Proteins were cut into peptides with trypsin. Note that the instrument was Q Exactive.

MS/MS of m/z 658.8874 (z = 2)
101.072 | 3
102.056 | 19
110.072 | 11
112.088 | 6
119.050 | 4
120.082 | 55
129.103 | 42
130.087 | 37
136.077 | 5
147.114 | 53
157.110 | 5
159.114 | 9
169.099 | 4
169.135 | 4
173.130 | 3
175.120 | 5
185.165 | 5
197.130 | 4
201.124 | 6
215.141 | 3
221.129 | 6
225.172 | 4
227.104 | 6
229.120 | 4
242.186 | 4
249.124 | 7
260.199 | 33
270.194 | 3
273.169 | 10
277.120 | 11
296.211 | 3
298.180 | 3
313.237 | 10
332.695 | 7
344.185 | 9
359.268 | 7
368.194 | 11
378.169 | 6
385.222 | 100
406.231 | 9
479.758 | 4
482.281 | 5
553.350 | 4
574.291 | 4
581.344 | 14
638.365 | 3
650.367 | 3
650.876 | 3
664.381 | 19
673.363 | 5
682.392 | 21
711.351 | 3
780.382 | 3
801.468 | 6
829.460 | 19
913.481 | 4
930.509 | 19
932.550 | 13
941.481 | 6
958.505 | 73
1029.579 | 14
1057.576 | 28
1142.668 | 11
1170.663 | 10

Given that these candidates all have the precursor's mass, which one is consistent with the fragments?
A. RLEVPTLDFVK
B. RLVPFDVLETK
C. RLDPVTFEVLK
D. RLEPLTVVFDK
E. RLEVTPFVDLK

C
The b and y ions that match come to 4 for A, 3 for B, 13 for C, 3 for D and 5 for E.

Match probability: 99%
Peak identities: 385.222 is b3+, 958.505 is b8+, 120.082 is imm F, 147.114 is y1+, 129.103 is y1-H2O+, 130.087 is y1-NH3+, 260.199 is y2+, 1057.576 is b9+, 682.392 is b6+, 664.381 is b6-H2O+, 829.460 is b7+, 930.509 is a8+, 102.056 is imm E, 581.344 is b5+, 1029.579 is a9+, 932.550 is y8+, 1142.668 is a10+, 277.120 is int. FE, 368.194 is b3-NH3+, 1170.663 is b10+, 406.231 is b7-H2O++, 249.124 is int. TF, 359.268 is y3+, 332.695 is b6-H2O++, 378.169 is int. TFE, 941.481 is b8-NH3+, 112.088 is imm R-NH3, 221.129 is int. TF-CO, 201.124 is int. VT, 801.468 is a7+, 673.363 is int. PVTFEV, 197.130 is int. PV, 242.186 is y2-H2O+, 229.120 is int. LD, 553.350 is a5+, 574.291 is int. PVTFE, 479.758 is b8++, 169.135 is int. PV-CO, 173.130 is int. VT-CO, 298.180 is int. PVT, 270.194 is b2+, 650.367 is prec-NH3++